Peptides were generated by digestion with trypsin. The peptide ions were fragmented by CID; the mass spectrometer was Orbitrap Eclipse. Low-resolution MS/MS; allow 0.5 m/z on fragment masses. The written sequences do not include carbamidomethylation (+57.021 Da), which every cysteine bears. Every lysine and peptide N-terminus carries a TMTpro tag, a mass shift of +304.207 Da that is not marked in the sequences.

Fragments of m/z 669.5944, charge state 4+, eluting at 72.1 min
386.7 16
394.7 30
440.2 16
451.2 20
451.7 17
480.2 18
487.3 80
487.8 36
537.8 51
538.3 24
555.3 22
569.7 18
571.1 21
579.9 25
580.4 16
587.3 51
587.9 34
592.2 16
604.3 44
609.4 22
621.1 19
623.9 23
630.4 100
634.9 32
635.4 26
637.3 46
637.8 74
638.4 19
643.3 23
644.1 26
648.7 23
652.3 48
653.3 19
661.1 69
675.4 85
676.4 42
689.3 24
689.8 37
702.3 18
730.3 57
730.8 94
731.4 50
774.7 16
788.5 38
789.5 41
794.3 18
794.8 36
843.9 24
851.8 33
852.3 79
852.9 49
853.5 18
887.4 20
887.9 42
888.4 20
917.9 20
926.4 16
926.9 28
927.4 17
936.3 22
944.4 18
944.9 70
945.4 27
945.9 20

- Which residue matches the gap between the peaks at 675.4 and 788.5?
  Here the gap is 113.1, a match for leucine or isoleucine (L/I) with its residue mass of 113.1.

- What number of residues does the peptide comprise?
  18 amino acid residues.

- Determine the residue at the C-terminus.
  Residue: lysine (K).

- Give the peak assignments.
  451.2: y_1
730.8: y_9²⁺
794.8: y_10²⁺
852.3: y_11²⁺
887.4: y_12²⁺
944.9: y_13²⁺
604.3: b_3
675.4: b_4
788.5: b_5
676.4: b_4 isotope

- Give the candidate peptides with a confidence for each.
  * EGLAINADQWDGYTDDRK - 0.99

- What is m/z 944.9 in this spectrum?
  You are looking at y_13²⁺ at m/z 944.9, which corresponds to the last 13 residues (NADQWDGYTDDRK), charge 2+.

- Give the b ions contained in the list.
  b3, b4 and b5.

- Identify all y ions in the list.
  y1, y9, y10, y11, y12 and y13.